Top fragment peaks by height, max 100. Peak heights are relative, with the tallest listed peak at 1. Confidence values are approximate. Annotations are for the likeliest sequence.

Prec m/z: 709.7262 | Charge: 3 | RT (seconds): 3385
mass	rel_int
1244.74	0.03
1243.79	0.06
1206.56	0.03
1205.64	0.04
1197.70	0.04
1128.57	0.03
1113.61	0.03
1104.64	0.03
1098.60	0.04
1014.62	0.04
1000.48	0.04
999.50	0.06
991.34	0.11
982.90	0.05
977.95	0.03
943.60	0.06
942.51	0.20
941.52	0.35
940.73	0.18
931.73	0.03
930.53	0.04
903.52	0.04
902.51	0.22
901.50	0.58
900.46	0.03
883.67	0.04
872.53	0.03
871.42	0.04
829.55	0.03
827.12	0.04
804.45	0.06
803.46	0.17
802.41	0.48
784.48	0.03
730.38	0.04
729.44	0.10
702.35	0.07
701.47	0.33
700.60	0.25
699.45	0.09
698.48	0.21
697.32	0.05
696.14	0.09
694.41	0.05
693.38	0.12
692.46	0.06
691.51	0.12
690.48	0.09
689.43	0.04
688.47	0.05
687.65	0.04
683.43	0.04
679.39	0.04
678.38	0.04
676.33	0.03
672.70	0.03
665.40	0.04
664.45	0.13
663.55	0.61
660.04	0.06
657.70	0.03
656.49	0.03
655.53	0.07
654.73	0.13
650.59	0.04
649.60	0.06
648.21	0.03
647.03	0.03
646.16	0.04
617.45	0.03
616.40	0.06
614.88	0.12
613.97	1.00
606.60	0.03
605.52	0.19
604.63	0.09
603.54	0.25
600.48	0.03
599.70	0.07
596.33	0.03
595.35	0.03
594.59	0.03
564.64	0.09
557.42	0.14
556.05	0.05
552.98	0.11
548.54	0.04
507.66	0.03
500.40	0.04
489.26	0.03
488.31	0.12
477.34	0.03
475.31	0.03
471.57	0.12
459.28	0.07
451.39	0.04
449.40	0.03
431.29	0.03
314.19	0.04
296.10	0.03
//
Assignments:
y4: 475.31
y6 +PE: 701.47
y7 +T: 802.41
y8 +V: 901.50
y9 +I: 1014.62
y10 +N: 1128.57
y10^2: 564.64
b8: 829.55
b9 +A: 900.46
b10 +V: 999.50
b11 +N: 1113.61
b11^2: 557.42
b12^2 +I: 613.97
b13^2 +V: 663.55
b18^2: 940.73
b19^2 or y19-H2O^2: 991.34
y6+i: 702.35
y7+i: 803.46
y8+i: 902.51
b10+i: 1000.48
Putative peptide: KLGSNDTLAVNIVTPENITK
Match probability: 0.99
Alternatives: none
Modified residues: none
Molecular formula: C92H159N25O32
Calculated monoisotopic mass: 2126.1583 Da
Precursor mass error: -0.7 ppm
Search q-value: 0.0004
Precursor neutral mass: 2126.157 Da
Order not shown by the fragments: K1-L8, P15-E16, N17-I18, T19-K20

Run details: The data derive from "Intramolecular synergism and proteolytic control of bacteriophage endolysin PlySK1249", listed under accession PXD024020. The study covers Streptococcus agalactiae FSL S3-026 and Streptococcus dysgalactiae subsp. equisimilis SK1249. Protein cleavage by trypsin. Fragments were measured at unit resolution, so match them within 0.5 m/z.